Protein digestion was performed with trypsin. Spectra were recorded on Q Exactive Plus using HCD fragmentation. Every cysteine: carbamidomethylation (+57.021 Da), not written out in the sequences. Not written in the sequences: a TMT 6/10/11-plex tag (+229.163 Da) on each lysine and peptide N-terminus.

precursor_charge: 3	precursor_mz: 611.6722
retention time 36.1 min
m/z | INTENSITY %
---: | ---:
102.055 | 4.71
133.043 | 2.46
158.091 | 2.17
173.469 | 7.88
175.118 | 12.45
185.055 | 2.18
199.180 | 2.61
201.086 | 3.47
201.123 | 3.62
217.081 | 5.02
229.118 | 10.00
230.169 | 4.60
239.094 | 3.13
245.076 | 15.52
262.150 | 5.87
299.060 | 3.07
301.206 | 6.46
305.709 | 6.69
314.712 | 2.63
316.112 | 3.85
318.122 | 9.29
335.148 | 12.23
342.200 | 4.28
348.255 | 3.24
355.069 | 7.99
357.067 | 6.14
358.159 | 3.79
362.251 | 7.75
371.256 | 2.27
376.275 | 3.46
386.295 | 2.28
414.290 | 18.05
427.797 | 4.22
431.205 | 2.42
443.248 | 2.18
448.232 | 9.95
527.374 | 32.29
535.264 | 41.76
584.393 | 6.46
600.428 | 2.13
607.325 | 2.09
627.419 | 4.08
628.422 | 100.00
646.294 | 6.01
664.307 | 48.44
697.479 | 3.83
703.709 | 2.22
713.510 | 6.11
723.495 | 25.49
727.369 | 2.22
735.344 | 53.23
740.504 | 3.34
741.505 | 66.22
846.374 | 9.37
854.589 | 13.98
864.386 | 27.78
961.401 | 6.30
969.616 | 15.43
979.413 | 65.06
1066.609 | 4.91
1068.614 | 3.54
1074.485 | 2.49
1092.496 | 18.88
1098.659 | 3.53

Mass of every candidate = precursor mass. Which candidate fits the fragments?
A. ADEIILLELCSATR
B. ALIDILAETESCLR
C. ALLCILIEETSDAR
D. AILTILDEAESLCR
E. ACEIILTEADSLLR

Answer: D
Per candidate, the matched b and y ions number 2 for A, 7 for B, 4 for C, 17 for D and 2 for E.

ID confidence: 99%
Annotation: 102.055 (imm. E), 133.043 (imm. C(cam)), 158.091 (y1-17), 175.118 (y1), 201.086 (int EA), 201.123 (int SL), 217.081 (int ES), 229.118 (int LD), 230.169 (cleaved tag), 245.076 (int DE), 301.206 (b1), 316.112 (int DEA), 318.122 (y2-17), 335.148 (y2), 342.200 (int ILD), 358.159 (int LDE), 386.295 (a2), 414.290 (b2), 431.205 (y3-17), 443.248 (int TILD), 448.232 (y3), 527.374 (b3), 535.264 (y4), 600.428 (a4), 628.422 (b4), 646.294 (y5-18), 664.307 (y5), 713.510 (a5), 723.495 (b5-18), 735.344 (y6), 741.505 (b5), 846.374 (y7-18), 854.589 (b6), 864.386 (y7), 961.401 (y8-18), 969.616 (b7), 979.413 (y8), 1074.485 (y9-18), 1092.496 (y9), 1098.659 (b8)